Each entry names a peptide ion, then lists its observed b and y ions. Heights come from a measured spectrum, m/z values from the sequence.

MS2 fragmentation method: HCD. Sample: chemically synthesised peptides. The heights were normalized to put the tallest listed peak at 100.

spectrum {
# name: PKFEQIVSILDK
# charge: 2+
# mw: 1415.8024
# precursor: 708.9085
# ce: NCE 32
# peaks
147.113 37 <y1>;
226.155 100 <b2>;
262.140 69 <y2>;
373.223 42 <b3>;
375.224 47 <y3>;
465.258 5 <b8++>;
488.308 16 <y4>;
502.266 15 <b4>;
575.340 57 <y5>;
630.325 13 <b5>;
635.856 2 <b11++>;
660.382 52 <y11++>;
674.408 39 <y6>;
743.409 23 <b6>;
787.492 26 <y7>;
842.477 21 <b7>;
915.551 28 <y8>;
929.509 17 <b8>;
1042.593 18 <b9>;
1044.594 33 <y9>;
1155.677 12 <b10>;
1191.662 88 <y10>;
1270.704 8 <b11>;
1319.757 6 <y11>
}

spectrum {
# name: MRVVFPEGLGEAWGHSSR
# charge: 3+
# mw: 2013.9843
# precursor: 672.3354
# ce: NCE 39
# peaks
175.119 36 <y1>;
243.625 7 <y4++>;
262.151 6 <y2>;
272.135 6 <y5++>;
288.149 4 <b2>;
349.183 16 <y3>;
365.175 6 <y6++>;
387.217 4 <b3>;
400.694 3 <y7++>;
430.228 6 <b7++>;
458.739 4 <b8++>;
486.242 6 <y4>;
486.286 12 <b4>;
515.281 7 <b9++>;
543.263 51 <y5>;
633.354 100 <b5>;
729.343 35 <y6>;
800.380 28 <y7>;
859.449 17 <b7>;
916.471 50 <b8>;
929.422 7 <y8>;
986.444 35 <y9>;
1029.555 3 <b9>;
1086.576 8 <b10>;
1099.528 3 <y10>;
1156.549 7 <y11>;
1215.619 8 <b11>
}

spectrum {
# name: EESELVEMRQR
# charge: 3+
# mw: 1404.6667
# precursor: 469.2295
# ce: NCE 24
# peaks
259.092 4 <b2>;
295.663 8 <y4++>;
360.185 24 <y5++>;
409.719 51 <y6++>;
466.261 89 <y7++>;
530.782 29 <y8++>;
574.298 100 <y9++>;
638.819 5 <y10++>
}

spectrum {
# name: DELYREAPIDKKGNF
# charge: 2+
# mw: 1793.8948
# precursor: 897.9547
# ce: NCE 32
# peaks
245.077 15 <b2>;
358.161 9 <b3>;
411.229 3 <y7++>;
465.246 45 <y4>;
521.224 2 <b4>;
593.341 29 <y5>;
637.846 3 <y11++>;
677.325 6 <b5>;
708.367 11 <y6>;
719.378 3 <y12++>;
729.883 60 <b12++>;
758.394 46 <b13++>;
775.920 12 <y13++>;
806.368 12 <b6>;
815.415 42 <b14++>;
840.441 18 <y14++>;
877.405 51 <b7>;
918.504 14 <y8>;
974.458 3 <b8>;
989.541 6 <y9>;
1087.542 46 <b9>;
1118.584 3 <y10>;
1202.569 100 <b10>;
1330.664 37 <b11>;
1437.749 3 <y12>
}

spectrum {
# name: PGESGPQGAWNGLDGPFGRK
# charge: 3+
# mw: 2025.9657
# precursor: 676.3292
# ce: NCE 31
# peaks
147.113 6 <y1>;
155.081 32 <b2>;
284.124 28 <b3>;
302.682 14 <y5++>;
303.214 2 <y2>;
331.193 59 <y6++>;
360.235 14 <y3>;
371.156 18 <b4>;
388.706 11 <y7++>;
428.178 12 <b5>;
445.248 5 <y8++>;
473.759 14 <y9++>;
507.304 12 <y4>;
525.230 3 <b6>;
530.780 9 <y10++>;
604.357 21 <y5>;
623.820 8 <y11++>;
653.289 20 <b7>;
659.339 4 <y12++>;
661.378 100 <y6>;
687.849 14 <y13++>;
710.310 9 <b8>;
751.879 2 <y14++>;
776.405 69 <y7>;
781.348 35 <b9>;
800.405 25 <y15++>;
828.916 22 <y16++>;
872.432 25 <y17++>;
889.489 11 <y8>;
936.953 8 <y18++>;
940.937 1 <b19++>;
946.510 31 <y9>;
965.464 31 <y19++>;
967.427 10 <b10>;
1060.553 20 <y10>;
1081.470 4 <b11>;
1138.491 10 <b12>;
1246.633 11 <y11>;
1317.670 2 <y12>;
1366.602 4 <b14>;
1374.691 7 <y13>
}